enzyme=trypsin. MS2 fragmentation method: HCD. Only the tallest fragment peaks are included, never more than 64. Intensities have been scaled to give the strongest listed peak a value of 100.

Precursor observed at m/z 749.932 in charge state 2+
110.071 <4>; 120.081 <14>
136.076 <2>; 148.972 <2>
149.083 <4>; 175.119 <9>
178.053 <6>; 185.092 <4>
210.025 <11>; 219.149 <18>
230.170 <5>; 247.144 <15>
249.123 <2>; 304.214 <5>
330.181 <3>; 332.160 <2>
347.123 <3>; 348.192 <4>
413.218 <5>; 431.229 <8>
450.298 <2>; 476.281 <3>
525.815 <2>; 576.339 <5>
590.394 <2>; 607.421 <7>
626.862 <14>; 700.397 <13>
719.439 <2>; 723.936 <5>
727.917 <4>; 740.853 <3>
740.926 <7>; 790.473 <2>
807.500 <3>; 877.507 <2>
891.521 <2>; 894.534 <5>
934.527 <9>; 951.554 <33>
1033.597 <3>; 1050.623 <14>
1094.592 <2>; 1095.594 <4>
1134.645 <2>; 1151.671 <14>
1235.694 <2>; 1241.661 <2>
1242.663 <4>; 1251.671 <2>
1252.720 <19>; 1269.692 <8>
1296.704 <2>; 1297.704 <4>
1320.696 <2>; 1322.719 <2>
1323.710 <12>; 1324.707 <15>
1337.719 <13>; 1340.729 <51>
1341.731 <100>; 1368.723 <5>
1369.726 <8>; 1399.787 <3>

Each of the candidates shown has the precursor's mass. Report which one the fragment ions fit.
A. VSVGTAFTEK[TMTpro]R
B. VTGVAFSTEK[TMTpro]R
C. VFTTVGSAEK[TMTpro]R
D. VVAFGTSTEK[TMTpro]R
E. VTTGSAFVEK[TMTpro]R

Option C. Per candidate, the matched b and y ions number 4 for A, 4 for B, 16 for C, 4 for D and 4 for E.

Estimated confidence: firm, 99%
Explained peaks: imm. F (120.08); y1 (175.12); a2 (219.15); b2 (247.14); internal-FT (249.12); b3-H2O (330.18); b3 (348.19); b4-H2O (431.23); y6^2 (476.28); y7^2 (525.82); y8^2 (576.34); y2-NH3 (590.39); y2 (607.42); y9^2 (626.86); y10^2 (700.40); y3-NH3 (719.44); parent-H2O^2 (740.93); y4-NH3 (790.47); y4 (807.50); y5-NH3 (877.51); y5 (894.53); y6-NH3 (934.53); y6 (951.55); y7-NH3 (1033.60); y7 (1050.62); y8-NH3 (1134.65); y8 (1151.67); y9-NH3 (1235.69); y9 (1252.72); y10 (1399.79)